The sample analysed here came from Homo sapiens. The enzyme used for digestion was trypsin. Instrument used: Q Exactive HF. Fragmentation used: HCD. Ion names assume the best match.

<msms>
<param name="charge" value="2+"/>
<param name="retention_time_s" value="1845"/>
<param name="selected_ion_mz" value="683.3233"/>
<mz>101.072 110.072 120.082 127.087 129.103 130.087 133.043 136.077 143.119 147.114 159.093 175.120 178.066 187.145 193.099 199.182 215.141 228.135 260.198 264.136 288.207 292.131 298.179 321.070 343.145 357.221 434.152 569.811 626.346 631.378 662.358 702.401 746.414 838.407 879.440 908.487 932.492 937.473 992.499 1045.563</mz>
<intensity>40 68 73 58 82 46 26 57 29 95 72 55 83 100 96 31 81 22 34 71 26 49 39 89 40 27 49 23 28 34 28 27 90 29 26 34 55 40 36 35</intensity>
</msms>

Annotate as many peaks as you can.
101.072 immonium Q | 129.103 y1-H2O | 130.087 y1-NH3 | 133.043 a1 | 147.114 y1 | 159.093 immonium W | 321.070 b2 | 434.152 b3 | 631.378 y6 | 746.414 y7 | 932.492 y8 | 1045.563 y9

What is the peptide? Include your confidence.
C[+57.0215]C[+57.0215]LWDASVQVK (prob. 0.99)

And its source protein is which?
Uromodulin (UMOD, P07911), residues 255 to 265.

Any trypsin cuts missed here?
It has none.

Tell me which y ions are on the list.
y1, y6, y7, y8 and y9.